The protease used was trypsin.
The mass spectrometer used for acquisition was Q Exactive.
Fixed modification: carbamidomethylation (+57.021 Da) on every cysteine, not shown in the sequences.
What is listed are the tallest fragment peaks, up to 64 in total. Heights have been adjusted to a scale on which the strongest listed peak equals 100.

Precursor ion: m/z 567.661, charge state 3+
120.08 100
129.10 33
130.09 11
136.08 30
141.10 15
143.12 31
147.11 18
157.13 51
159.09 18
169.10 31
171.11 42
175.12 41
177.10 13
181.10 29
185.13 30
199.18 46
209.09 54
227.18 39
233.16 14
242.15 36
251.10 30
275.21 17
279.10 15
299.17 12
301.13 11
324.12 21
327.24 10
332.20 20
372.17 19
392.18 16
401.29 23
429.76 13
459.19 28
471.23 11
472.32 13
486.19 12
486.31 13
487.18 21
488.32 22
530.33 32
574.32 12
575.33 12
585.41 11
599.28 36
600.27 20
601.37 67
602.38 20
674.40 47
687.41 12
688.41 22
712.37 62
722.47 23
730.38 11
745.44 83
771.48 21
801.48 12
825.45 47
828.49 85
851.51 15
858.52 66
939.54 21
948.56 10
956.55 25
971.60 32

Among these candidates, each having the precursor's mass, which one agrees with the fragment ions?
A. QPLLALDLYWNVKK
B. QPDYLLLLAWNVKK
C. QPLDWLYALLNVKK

Answer: B
The number of matched b and y ions is 4 for A, 11 for B and 3 for C.

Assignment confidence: 99%
Explained peaks:
* 129.10 = y1-H2O
* 130.09 = y1-NH3
* 136.08 = Y immonium
* 147.11 = y1
* 159.09 = W immonium
* 209.09 = b2-NH3
* 275.21 = y2
* 324.12 = b3-NH3
* 372.17 = internal AWN
* 392.18 = internal DYL
* 429.76 = y7 2+
* 486.31 = y8 2+
* 487.18 = b4-NH3
* 488.32 = y4
* 599.28 = b5-H2O
* 600.27 = b5-NH3
* 674.40 = y5
* 712.37 = b6-H2O
* 730.38 = b6
* 745.44 = y6
* 825.45 = b7-H2O
* 858.52 = y7
* 956.55 = b8
* 971.60 = y8